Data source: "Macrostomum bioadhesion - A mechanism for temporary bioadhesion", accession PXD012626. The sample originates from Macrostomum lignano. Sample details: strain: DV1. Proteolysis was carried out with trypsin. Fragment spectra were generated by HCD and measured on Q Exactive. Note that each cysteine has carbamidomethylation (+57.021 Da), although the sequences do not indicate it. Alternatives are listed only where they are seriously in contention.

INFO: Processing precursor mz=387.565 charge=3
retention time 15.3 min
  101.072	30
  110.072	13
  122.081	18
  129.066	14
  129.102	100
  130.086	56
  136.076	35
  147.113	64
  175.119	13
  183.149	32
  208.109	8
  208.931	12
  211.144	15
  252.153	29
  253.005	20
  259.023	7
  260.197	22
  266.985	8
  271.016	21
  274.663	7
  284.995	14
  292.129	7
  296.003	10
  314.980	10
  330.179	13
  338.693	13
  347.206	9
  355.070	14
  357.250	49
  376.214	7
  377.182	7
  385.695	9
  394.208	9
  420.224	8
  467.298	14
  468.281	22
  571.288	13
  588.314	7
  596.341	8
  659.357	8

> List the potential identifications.
KKYGAQQPLK (99%)

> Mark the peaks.
129.102 b2 2+
147.113 y1
130.086 y1-NH3
357.250 y3
136.076 Y immonium
183.149 internal-PL-CO
101.072 Q immonium
260.197 y2
468.281 y4-NH3
211.144 internal-PL
129.066 internal-GA
467.298 y4-H2O
338.693 b6 2+
330.179 b6-NH3 2+
394.208 b7-NH3 2+
659.357 b6-NH3
420.224 internal-KYGA
596.341 y5-NH3
292.129 internal-YGA
274.663 b5 2+

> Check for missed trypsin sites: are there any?
2, located after K1 and K2.

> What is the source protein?
Adenosylhomocysteinase (BOX15_Mlig007282g1, A0A267DL78), residues 36 to 45; number of other genes with the same peptide: 3.

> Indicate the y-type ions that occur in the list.
y1, y2 and y3.

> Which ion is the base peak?
m/z 129.102 is identified as b2 2+, representing the first 2 residues (KK), charge 2+.